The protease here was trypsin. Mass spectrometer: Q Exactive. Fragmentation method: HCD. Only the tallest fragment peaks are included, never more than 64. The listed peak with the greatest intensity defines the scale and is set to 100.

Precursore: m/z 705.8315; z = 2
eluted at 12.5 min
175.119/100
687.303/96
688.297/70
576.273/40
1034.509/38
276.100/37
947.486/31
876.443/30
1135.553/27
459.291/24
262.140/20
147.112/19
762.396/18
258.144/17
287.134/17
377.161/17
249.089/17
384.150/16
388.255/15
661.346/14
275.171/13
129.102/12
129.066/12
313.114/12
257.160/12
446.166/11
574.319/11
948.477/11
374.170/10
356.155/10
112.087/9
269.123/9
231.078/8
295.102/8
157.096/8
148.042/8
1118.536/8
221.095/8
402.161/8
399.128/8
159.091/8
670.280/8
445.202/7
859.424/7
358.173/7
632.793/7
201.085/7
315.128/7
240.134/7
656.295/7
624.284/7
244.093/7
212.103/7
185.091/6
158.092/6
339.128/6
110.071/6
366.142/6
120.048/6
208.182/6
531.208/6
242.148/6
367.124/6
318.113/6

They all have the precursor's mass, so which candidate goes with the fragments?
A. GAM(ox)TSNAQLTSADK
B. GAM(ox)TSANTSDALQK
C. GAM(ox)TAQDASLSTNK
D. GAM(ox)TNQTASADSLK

Result: B, GAM(ox)TSANTSDALQK. Count of matched b and y ions: 8 for A, 13 for B, 5 for C and 5 for D.

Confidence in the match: firm
Peak labels: 129.066: b2, 129.102: y1-H2O, 147.112: y1, 212.103: b3-CH4SO, 257.160: y2-H2O, 258.144: y2-NH3, 269.123: internal ANT-H2O, 275.171: y2, 276.100: b3, 287.134: internal ANT, 388.255: y3, 446.166: b5-H2O, 459.291: y4, 574.319: y5, 632.793: y12-H2O++, 661.346: y6, 762.396: y7, 876.443: y8, 947.486: y9, 1034.509: y10, 1118.536: y11-NH3, 1135.553: y11